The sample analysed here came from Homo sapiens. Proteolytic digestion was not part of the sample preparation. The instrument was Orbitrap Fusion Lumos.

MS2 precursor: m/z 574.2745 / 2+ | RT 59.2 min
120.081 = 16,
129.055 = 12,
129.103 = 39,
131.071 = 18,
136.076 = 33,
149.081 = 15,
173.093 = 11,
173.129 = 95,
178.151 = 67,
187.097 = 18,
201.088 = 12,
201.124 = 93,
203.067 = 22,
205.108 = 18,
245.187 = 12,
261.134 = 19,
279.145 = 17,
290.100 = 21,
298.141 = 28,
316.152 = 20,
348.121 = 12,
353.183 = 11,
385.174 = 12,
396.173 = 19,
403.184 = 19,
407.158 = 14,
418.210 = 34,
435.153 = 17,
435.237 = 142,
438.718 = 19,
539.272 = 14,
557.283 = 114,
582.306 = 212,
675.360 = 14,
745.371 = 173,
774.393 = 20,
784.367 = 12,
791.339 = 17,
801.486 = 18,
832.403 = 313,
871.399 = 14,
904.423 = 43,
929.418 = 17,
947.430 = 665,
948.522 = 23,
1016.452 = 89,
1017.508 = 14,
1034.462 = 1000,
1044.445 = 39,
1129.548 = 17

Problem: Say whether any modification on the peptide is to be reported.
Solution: No modifications to list.

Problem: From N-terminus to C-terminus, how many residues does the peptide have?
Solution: Residue count: 9.

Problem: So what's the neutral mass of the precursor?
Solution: With 1.00728 as the proton mass, (m/z − 1.00728) × 2 = 1146.534 Da.

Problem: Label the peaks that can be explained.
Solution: [(435.237, "y3 +PRY"), (582.306, "y4 +F"), (745.371, "y5 +Y"), (832.403, "y6 +S"), (947.430, "y7 +D"), (1034.462, "y8 +S"), (201.124, "b2 +IS"), (316.152, "b3 +D"), (403.184, "b4 +S"), (418.210, "y3-17"), (929.418, "y7-18"), (1016.452, "y8-18"), (298.141, "b3-18"), (385.174, "b4-18"), (173.129, "a2"), (203.067, "int. SD"), (290.100, "int. SDS"), (120.081, "F immonium"), (136.076, "Y immonium")]

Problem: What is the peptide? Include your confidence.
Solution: {"ISDSYFPRY": "99%"}
Apparently also in the isolation window: AEM(+15.99)DARTILL, charge 2, m/z 574.80; its peaks: b2 201.088, y2 245.187, b3 348.121, b7 791.339, y7 801.486, b8 904.423, y8 948.522, b9 1017.508